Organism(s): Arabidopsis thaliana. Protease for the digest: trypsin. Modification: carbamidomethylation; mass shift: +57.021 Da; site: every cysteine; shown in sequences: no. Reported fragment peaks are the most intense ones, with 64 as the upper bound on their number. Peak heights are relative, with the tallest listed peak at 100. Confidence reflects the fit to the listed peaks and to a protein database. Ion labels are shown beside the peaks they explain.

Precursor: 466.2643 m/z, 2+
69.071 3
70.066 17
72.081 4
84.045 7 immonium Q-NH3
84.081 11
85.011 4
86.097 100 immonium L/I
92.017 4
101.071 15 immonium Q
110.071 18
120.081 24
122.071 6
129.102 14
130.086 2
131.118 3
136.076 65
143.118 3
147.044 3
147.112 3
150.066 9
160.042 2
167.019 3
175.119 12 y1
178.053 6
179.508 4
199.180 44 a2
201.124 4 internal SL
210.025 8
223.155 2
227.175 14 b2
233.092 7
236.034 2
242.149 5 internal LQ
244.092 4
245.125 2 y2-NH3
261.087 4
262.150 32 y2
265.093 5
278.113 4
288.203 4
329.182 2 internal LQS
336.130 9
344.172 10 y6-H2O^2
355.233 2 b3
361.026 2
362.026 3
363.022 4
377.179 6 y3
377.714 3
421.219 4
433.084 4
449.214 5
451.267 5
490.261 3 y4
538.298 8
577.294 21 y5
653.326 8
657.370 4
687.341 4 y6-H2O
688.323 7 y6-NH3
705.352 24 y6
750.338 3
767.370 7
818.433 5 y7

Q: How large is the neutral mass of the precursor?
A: Mass (neutral) 930.514 Da, computed as (m/z − 1.00728) × 2.

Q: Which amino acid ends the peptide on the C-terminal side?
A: Arginine (R).

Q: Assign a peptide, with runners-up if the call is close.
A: ILQSLDSR
Confidence: confident, 99%

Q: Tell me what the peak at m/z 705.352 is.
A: m/z 705.352 represents y6, namely the last 6 residues (QSLDSR), charge 1+.

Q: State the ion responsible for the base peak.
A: m/z 86.097 is labelled immonium L/I, which refers to the immonium ion of leucine or isoleucine.

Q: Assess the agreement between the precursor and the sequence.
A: Compared with the calculated m/z (466.2640), the error amounts to +0.6 ppm.

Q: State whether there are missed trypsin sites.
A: No missed cleavages.